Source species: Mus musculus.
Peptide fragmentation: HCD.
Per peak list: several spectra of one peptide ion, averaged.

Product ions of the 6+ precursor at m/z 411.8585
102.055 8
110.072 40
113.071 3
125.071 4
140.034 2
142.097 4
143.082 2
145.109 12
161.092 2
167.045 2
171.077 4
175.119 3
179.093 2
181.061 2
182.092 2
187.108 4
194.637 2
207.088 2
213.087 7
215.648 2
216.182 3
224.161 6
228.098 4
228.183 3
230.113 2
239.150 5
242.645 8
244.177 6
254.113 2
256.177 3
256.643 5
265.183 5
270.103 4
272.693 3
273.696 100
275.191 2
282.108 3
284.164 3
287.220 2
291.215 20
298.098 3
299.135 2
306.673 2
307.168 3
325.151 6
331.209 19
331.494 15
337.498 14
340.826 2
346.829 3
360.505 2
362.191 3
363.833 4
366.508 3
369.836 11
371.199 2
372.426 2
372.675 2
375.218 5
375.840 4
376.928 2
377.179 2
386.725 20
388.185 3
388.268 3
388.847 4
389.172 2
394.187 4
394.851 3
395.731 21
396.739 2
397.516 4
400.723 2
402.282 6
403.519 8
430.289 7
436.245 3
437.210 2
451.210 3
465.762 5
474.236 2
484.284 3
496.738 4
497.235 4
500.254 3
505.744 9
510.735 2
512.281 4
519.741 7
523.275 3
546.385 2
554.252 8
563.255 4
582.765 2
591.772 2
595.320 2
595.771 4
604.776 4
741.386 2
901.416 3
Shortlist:
1. (itraq4)-VMHTQC(cam)HSTPDS(ph)AEDVRK(itraq4), moderate
2. (itraq4)-VMHTQC(cam)HS(ph)TPDSAEDVRK(itraq4), very low
3. (itraq4)-VMHTQC(cam)HST(ph)PDSAEDVRK(itraq4), very low
Protein: Alpha-2-HS-glycoprotein (Ahsg, P29699); Protein positions: 127-144; Organism: Mus musculus
Identified fragments under the best match: 291.22 (y1); 224.16 (y2^2+); 546.39 (y3); 273.70 (y3^2+); 331.21 (y4^2+); 395.73 (y5^2+); 244.18 (b1); 375.22 (b2); 512.28 (b3); 256.64 (b3^2+); 307.17 (b4^2+); 741.39 (b5); 371.20 (b5^2+); 901.42 (b6); 451.21 (b6^2+); 519.74 (b7^2+); 346.83 (b7^3+); 563.26 (b8^2+); 375.84 (b8^3+); 430.29 (y2-NH3); 215.65 (y2-NH3^2+); 265.18 (y3-NH3^2+); 386.73 (y5-H2O^2+); 465.76 (y7-H3PO4^2+); 505.74 (y7-H2O^2+); 523.28 (y8-H3PO4^2+); 595.32 (b4-H2O); 362.19 (b5-H2O^2+); 510.74 (b7-H2O^2+); 554.25 (b8-H2O^2+); 604.78 (b9-H2O^2+); 216.18 (a1); 484.28 (a3); 213.09 (int PD); 228.18 (int VR-CO); 230.11 (int TQ); 256.18 (int VR); 270.10 (int C(cam)H-CO); 298.10 (int C(cam)H); 500.25 (int EDVR); 102.06 (immonium E); 110.07 (immonium H); 145.11 (cleaved tag)